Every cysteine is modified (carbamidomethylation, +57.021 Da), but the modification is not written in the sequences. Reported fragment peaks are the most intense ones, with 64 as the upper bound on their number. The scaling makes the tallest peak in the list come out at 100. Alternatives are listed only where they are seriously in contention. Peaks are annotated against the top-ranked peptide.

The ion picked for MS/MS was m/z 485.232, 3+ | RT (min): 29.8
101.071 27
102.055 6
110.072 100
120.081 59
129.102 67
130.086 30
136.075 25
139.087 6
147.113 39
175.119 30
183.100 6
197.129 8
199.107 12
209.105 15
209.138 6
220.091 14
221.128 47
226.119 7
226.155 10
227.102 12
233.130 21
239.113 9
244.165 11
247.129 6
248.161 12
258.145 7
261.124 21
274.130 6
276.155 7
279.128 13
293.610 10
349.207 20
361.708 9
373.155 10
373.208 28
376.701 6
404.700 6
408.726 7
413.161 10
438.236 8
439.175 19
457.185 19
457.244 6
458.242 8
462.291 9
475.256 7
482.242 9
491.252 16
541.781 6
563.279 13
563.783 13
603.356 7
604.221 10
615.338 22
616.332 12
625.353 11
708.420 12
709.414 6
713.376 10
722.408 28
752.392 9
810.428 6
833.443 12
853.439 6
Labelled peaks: 147.11 (y1 +K) | 248.16 (y2 +T) | 349.21 (y3 +T) | 462.29 (y4 +L) | 625.35 (y5 +Y) | 722.41 (y6 +P) | 361.71 (y6²⁺) | 209.11 (b2 +HA) | 457.19 (b4 +M[Oxidation]T) | 604.22 (b5 +M[Oxidation]) | 129.10 (y1-H2O) | 130.09 (y1-NH3) | 833.44 (y7-NH3) | 439.18 (b4-H2O) | 220.09 (b4-H2O²⁺) | 293.61 (b5-H2O²⁺) | 373.16 (internal M[Oxidation]QP) | 475.26 (internal PYLT) | 101.07 (Imm-Q) | 110.07 (Imm-H) | 136.08 (Imm-Y)
Best match: HAM[Oxidation]TM[Oxidation]QPYLTTK (secure, 99%)
Mods: oxidation on M3 and oxidation on M5 | Chemical formula: C62H100N16O20S2 | Share of listed intensity explained: 48% | Protein: Nipped-B-like protein (NIPBL, Q6KC79) | Location: 2023-2034 | Precursor neutral mass: 1452.674 Da | Residues the ladder does not order: H1-A2, M3-T4

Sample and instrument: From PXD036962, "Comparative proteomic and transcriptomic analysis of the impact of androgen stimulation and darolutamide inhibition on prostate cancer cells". Taxonomy: Homo sapiens. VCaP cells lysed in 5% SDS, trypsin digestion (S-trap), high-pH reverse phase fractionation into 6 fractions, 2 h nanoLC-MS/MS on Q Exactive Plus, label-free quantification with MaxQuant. Conditions of this sample: strain: VCaP; material: prostate cancer cell line. Digestion was done with trypsin. The measurements used Q Exactive Plus as the mass spectrometer and HCD for fragmentation.